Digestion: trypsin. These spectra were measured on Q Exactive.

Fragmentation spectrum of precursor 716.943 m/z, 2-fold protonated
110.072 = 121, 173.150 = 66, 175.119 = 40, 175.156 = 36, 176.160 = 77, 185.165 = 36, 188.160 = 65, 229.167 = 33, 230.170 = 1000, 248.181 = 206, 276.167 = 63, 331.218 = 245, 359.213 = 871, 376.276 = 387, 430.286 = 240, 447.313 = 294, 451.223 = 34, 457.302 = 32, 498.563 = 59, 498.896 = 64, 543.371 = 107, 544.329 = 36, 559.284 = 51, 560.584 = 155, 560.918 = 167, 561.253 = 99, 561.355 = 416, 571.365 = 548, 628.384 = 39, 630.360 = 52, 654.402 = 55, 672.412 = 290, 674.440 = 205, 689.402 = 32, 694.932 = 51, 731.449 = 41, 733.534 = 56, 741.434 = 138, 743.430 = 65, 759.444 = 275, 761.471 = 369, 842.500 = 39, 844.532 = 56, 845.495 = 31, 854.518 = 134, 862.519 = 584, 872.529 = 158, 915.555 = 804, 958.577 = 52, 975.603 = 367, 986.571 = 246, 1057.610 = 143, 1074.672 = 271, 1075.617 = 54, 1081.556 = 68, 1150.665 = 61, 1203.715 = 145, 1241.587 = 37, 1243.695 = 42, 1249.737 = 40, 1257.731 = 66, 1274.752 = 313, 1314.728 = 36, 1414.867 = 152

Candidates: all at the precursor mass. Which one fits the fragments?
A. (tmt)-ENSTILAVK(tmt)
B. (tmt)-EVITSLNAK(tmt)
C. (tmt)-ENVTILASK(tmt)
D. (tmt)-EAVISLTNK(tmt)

Choice B, (tmt)-EVITSLNAK(tmt). b and y ions with a match: 4 for A, 15 for B, 4 for C and 4 for D.

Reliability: 99%
Peak annotations:
ion	m/z
cleaved tag	230.170
a1	331.218
b1	359.213
y1	376.276
a2	430.286
y2	447.313
a3	543.371
y3-NH3	544.329
y3	561.355
b3	571.365
b4-H2O	654.402
b4	672.412
y4	674.440
a5	731.449
b5-H2O	741.434
b5	759.444
y5	761.471
a6	844.532
y6-NH3	845.495
b6-H2O	854.518
y6	862.519
b6	872.529
y7-NH3	958.577
y7	975.603
b7	986.571
b8	1057.610
y8	1074.672